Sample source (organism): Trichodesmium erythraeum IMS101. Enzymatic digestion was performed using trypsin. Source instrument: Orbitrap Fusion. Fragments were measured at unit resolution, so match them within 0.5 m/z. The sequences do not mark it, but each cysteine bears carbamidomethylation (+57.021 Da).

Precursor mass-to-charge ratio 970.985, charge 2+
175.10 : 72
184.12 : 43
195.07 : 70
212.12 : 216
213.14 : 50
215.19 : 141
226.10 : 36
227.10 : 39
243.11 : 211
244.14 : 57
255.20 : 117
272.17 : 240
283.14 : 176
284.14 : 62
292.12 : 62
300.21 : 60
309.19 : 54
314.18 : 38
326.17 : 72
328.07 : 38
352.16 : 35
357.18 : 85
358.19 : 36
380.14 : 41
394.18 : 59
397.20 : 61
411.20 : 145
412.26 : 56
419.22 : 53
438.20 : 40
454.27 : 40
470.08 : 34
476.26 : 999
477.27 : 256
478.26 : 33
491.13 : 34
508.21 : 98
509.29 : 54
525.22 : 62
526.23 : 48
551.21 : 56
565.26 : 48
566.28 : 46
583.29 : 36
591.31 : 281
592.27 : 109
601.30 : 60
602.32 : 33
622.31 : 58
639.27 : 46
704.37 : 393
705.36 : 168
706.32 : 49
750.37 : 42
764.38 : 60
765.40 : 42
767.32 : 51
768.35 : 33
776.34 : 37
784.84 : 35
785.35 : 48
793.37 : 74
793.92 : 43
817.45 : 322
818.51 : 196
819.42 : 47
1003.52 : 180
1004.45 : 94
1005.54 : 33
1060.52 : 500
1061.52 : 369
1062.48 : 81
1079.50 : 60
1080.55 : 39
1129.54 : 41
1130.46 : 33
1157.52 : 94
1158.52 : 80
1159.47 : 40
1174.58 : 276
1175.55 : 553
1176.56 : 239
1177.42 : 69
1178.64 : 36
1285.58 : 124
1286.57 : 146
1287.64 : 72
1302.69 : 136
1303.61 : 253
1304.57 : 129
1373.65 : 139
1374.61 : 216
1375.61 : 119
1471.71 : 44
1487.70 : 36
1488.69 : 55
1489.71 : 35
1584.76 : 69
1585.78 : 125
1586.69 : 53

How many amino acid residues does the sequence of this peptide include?
Peptide length = 17 residues.

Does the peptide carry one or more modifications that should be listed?
The answer is no.

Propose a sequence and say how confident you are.
LENPNAQNGWILDGFPR
Match probability: 0.99

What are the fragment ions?
175.10 (y1), 215.19 (a2), 243.11 (b2), 255.20 (y2-17), 272.17 (y2), 357.18 (b3), 419.22 (y3), 454.27 (b4), 476.26 (y4), 477.27 (y4 iso1), 551.21 (b5-17), 591.31 (y5), 592.27 (y5 iso1), 622.31 (b6-17), 639.27 (b6), 704.37 (y6), 705.36 (y6 iso1), 750.37 (b7-17), 767.32 (b7), 817.45 (y7), 818.51 (y7 iso1), 1003.52 (y8), 1004.45 (y8 iso1), 1060.52 (y9), 1061.52 (y9 iso1), 1157.52 (y10-17), 1158.52 (y10-17 iso1), 1174.58 (y10), 1285.58 (y11-17), 1302.69 (y11), 1373.65 (y12), 1487.70 (y13), 1584.76 (y14)

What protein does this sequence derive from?
Adenylate kinase (adk, Q110C6), residues 73 to 89.

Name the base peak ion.
Peak m/z 476.26 -> y4: the last 4 residues (GFPR), charge 1+.

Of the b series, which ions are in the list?
b2, b3, b4, b6 and b7.

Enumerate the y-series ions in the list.
y1, y2, y3, y4, y5, y6, y7, y8, y9, y10, y11, y12, y13 and y14.